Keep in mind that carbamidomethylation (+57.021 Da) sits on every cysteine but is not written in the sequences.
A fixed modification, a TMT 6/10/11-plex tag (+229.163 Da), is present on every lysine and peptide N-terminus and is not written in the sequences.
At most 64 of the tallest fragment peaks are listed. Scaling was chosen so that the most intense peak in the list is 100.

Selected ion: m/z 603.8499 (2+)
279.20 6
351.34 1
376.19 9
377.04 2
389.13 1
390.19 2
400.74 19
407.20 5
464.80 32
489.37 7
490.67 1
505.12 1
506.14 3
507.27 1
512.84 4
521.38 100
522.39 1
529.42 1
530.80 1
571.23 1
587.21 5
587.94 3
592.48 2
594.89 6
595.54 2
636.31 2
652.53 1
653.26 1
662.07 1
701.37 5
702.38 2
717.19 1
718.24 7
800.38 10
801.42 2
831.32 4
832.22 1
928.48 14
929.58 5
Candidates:
  VAETAVQLF (almost certain, 99%)
PTMs: only the fixed ones | Elemental formula: C53[13C]4H92N11[15N]O16 | Calculated monoisotopic mass: 1205.6859 Da | Backbone bonds with an ion: 3 of 8 | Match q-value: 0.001 | Source protein: Eukaryotic peptide chain release factor subunit 1 (ETF1, P62495) | Location: 205-213 | Protein's organism: Homo sapiens | Observed mass: 1205.685 Da | Termini: one end was not made by the enzyme | Residues whose order the peaks leave open: V1-A5, L8-F9
Assignments: y2 (279.20); y3 (407.20); y4 (506.14); b5 (701.37); b6 (800.38); b7 (928.48); y4-NH3 (489.37); precursor-H2O^2+ (594.89); b5 M+1 (702.38); b6 M+1 (801.42); b7 M+1 (929.58)

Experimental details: Organism(s): Homo sapiens. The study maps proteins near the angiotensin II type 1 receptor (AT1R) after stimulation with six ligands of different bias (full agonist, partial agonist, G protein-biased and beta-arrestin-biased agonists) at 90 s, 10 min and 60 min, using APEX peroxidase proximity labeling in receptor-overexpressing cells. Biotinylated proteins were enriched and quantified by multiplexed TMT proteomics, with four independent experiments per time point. Recorded for this sample: material: cells (streptavidin-enriched proximity-labeled proteins); genotype: doxycycline-inducible AT1R-APEX overexpression; extract: biotin-streptavidin enrichment; method: TMT multiplexed labeling, Orbitrap. The proteins were cleaved with trypsin. Fragmentation was carried out by CID. Low-resolution MS/MS; allow 0.5 m/z on fragment masses.